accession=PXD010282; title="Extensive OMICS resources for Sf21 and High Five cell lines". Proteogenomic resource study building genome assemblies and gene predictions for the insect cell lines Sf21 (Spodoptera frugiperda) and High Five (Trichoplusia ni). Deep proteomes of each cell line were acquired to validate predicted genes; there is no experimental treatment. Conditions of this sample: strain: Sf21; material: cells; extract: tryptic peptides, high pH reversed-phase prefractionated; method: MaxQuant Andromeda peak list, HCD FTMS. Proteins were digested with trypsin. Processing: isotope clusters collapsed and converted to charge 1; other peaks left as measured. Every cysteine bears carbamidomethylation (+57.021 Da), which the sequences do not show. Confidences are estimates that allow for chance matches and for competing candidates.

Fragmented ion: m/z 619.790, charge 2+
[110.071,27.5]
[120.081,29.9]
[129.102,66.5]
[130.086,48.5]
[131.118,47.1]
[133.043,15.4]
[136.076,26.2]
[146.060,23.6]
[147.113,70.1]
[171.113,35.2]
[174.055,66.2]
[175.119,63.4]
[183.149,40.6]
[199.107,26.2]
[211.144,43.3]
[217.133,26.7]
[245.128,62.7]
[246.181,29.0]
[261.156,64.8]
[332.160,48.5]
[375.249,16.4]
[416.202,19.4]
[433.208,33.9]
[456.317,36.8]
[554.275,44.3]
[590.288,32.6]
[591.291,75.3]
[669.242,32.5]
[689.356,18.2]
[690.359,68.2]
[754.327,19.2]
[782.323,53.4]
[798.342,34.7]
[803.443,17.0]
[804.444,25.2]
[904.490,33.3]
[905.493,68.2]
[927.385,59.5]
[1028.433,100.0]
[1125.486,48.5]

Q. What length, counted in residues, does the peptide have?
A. Residue count: 10.

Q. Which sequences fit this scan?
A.
  LPTEEDTMFR (high)

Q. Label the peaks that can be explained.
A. 1028.433 is y8; 175.119 is y1; 927.385 is y7; 1125.486 is y9; 554.275 is y4; 211.144 is b2; 183.149 is a2; 798.342 is y6; 120.081 is imm. F

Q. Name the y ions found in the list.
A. y1, y4, y6, y7, y8 and y9.

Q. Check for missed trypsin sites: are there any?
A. None present.

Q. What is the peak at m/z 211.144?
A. m/z 211.144 corresponds to b2, i.e. the first 2 residues (LP), charge 1+.

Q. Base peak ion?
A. m/z 1028.433: y8, the last 8 residues (TEEDTMFR), charge 1+.